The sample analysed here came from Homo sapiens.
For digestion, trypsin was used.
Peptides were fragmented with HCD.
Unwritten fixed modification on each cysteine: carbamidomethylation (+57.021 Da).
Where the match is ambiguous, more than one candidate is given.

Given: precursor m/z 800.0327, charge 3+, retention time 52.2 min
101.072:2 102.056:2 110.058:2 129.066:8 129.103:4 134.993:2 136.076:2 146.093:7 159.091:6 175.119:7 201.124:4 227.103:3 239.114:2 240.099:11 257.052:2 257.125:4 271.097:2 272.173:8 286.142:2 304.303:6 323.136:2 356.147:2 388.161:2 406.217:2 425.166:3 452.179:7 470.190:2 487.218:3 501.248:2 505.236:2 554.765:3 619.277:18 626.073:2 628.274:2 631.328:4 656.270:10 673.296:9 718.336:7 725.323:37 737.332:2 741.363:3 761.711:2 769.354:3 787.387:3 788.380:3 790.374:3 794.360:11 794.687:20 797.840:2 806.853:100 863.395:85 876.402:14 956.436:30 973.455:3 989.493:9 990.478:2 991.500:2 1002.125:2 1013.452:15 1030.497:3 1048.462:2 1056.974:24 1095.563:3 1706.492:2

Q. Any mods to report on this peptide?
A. Modifications to report: none.

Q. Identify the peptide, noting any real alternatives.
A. {"GDISNWIYPDEYQADGRQDR": "almost certain"}

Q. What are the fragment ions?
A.
  101.072 imm(Q)
  102.056 imm(E)
  136.076 imm(Y)
  159.091 imm(W)
  175.119 y1
  201.124 internal IS
  286.142 b3
  388.161 internal SNW
  470.190 b5-17
  487.218 b5
  501.248 internal ISNW
  554.765 y9(2+)
  619.277 y10(2+)
  631.328 y5
  656.270 b6-17
  673.296 b6
  725.323 y12(2+)
  769.354 b7-17
  794.360 precursor-17(3+)
  806.853 y13(2+)
  863.395 y14(2+)
  956.436 y15(2+)
  1013.452 y16(2+)
  1048.462 y17-17(2+)
  1056.974 y17(2+)

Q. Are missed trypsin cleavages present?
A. 1 (after R17).